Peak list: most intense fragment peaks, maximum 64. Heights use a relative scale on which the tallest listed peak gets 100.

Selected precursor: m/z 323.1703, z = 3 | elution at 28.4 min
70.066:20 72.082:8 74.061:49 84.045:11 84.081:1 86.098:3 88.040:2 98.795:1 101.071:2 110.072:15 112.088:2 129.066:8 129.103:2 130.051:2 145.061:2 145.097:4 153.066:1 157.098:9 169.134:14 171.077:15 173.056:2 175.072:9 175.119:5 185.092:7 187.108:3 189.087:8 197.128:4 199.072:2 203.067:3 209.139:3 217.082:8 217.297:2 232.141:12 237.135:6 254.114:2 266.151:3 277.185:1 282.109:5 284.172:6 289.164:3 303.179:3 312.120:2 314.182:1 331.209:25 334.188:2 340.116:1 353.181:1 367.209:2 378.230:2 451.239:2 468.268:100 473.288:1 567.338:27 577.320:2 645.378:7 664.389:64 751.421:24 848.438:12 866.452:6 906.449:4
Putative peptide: TDSPVHVGR
Estimated confidence: 99%
Precursor mass error: +0.8 ppm | Intensity explained: 83% | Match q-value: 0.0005 | Protein's organism: Homo sapiens | Measured neutral mass: 966.489 Da
Labelled peaks: 468.268: y4; 664.389: y6; 74.061: a1; 567.338: y5; 331.209: y3; 751.421: y7; 70.066: imm. P; 110.072: imm. H; 169.134: internal-PV-CO; 848.438: y8-H2O; 232.141: y2; 157.098: internal-VG; 175.072: internal-DS-CO; 72.082: imm. V; 217.082: b2; 189.087: a2; 185.092: internal-SP; 866.452: y8; 284.172: y5++; 237.135: internal-VH; 175.119: y1; 197.128: internal-PV; 203.067: internal-DS; 209.139: internal-VH-CO; 367.209: y7-H2O++; 451.239: y4-NH3; 199.072: b2-H2O; 88.040: imm. D; 334.188: internal-PVH; 129.103: internal-VG-CO; 112.088: imm. R-NH3; 314.182: y3-NH3

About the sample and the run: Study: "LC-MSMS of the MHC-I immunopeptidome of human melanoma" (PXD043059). Source species: Homo sapiens. Conditions of this sample: extract: MHC class I immunoprecipitated peptides. The peptides went into the measurement without being digested by a protease. The instrument used was orbitrap.